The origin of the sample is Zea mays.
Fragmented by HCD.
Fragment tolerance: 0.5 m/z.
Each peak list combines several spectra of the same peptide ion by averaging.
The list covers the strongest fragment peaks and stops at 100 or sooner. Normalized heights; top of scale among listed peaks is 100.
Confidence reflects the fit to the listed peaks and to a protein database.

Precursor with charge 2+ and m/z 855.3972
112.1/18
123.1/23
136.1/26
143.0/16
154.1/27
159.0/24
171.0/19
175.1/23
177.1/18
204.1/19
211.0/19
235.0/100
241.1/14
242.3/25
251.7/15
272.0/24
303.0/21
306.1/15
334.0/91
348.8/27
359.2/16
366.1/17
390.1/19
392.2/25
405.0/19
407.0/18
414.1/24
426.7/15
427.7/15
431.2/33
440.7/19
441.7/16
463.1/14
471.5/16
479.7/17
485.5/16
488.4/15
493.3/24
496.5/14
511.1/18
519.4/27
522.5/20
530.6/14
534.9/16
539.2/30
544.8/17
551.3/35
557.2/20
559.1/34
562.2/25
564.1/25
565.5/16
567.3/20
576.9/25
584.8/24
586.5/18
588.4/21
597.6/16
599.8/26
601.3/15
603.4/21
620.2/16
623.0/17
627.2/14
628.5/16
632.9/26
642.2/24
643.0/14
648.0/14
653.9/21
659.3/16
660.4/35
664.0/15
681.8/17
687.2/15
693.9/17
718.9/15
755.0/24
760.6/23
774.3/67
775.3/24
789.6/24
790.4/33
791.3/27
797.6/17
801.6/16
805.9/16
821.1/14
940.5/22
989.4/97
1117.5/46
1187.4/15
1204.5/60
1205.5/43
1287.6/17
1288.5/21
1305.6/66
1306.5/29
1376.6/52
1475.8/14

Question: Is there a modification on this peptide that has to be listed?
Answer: Yes, list oxidation on M2.

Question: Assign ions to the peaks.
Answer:
ion	m/z
y1+	175.1
y2+	303.0
y3+	431.2
y5+	687.2
y6+	774.3
y8+	989.4
y9+	1117.5
y10+	1204.5
y11+	1305.6
y12+	1376.6
y13+	1475.8
b2+	235.0
b3+	334.0
b4+	405.0
y3-NH3+	414.1
y11-NH3+	1288.5
a3+	306.1
y4+ or y9++	559.1
y6+ iso1	775.3
y10+ iso1	1205.5
y11+ iso1	1306.5

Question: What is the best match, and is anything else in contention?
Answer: SM(+15.99)VATSQSQSQQQQR
Match probability: 0.99
Competing matches: -

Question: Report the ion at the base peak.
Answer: m/z 235.0: b2+, the first 2 residues (SM), charge 1+.

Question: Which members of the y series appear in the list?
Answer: y1, y2, y3, y5, y6, y8, y9, y10, y11, y12 and y13.

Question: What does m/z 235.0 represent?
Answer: The signal at m/z 235.0 is annotated b2+: the first 2 residues (SM), charge 1+.

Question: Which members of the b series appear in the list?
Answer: b2, b3 and b4.